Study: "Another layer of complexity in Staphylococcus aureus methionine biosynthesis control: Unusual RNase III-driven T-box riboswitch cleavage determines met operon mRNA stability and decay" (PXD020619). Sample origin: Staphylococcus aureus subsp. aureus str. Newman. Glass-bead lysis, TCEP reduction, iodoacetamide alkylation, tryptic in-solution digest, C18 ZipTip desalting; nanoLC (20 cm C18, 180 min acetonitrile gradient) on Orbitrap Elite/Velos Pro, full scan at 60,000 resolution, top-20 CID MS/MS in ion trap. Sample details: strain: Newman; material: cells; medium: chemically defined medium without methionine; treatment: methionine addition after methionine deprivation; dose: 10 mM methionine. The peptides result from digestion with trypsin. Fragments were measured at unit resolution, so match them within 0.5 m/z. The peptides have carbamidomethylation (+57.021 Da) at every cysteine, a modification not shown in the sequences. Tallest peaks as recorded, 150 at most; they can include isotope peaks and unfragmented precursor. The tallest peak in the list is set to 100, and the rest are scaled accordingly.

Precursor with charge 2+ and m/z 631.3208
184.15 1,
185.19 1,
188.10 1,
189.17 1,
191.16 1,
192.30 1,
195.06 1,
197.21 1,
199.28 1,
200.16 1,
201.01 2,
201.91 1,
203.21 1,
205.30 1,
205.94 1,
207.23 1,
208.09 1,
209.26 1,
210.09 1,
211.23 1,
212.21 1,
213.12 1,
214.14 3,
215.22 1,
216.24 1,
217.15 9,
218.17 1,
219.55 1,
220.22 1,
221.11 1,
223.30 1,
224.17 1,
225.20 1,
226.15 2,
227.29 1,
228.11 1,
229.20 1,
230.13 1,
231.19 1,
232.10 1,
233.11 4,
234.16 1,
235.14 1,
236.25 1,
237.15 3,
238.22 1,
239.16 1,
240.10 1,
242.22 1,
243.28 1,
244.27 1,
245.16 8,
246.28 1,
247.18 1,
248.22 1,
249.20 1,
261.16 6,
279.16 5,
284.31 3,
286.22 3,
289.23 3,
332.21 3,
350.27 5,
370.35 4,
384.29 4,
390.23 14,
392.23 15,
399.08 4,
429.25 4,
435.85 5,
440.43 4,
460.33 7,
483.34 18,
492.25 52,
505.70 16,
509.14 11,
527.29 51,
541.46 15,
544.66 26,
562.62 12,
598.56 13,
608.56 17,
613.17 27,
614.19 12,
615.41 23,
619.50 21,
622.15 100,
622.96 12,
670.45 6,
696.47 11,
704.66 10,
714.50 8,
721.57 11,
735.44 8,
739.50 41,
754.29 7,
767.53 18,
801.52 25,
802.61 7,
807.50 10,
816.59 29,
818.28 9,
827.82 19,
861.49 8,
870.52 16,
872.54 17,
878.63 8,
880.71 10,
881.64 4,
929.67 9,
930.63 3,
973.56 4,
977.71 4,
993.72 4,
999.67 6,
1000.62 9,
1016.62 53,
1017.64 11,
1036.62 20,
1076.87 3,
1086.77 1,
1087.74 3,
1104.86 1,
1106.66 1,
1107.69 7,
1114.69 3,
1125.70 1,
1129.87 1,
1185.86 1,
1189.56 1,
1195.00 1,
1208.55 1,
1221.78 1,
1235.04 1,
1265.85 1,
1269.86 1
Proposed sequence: YDLMLVHTNR, 0.98
Monoisotopic mass: 1260.6285 Da; Error: -1.1 ppm; Intensity explained: 36%; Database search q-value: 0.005; From protein: Uncharacterized protein (NWMN_0798, A0A0H3KFA8); Stretches of unproven order: Y1-D2, L5-V6, N9-R10
Peak labels:
622.15 prec-18^2
492.25 y8^2
527.29 y4
739.50 y6
483.34 y8-18^2
872.54 b7
870.52 y7
392.23 b3
390.23 y3
735.44 b6
261.16 b2-18
279.16 b2
435.85 y7^2
370.35 y6^2
973.56 b8
289.23 y2